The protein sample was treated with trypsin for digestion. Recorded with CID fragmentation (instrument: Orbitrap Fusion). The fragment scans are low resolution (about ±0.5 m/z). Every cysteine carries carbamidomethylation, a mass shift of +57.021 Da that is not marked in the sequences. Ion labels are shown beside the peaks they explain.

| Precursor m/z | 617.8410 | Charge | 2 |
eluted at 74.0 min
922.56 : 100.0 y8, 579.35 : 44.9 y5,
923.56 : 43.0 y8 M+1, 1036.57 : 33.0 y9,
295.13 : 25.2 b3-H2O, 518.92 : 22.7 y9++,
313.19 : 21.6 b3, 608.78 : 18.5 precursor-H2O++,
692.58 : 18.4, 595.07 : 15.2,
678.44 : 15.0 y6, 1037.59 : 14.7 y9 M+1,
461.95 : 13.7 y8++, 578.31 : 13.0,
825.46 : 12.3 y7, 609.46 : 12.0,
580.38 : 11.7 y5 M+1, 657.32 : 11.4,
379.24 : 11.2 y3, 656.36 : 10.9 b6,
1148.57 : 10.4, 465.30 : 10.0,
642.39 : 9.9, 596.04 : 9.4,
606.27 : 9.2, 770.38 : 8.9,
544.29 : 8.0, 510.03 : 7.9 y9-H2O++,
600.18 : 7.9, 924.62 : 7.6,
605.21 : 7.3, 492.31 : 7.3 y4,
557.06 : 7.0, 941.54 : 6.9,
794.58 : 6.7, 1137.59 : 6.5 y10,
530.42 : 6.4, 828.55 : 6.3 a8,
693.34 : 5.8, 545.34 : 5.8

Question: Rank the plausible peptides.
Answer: PTNPFVSLFGR
Confidence in the match: very strong
Other contenders: -

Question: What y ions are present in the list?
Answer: y3, y4, y5, y6, y7, y8, y9 and y10.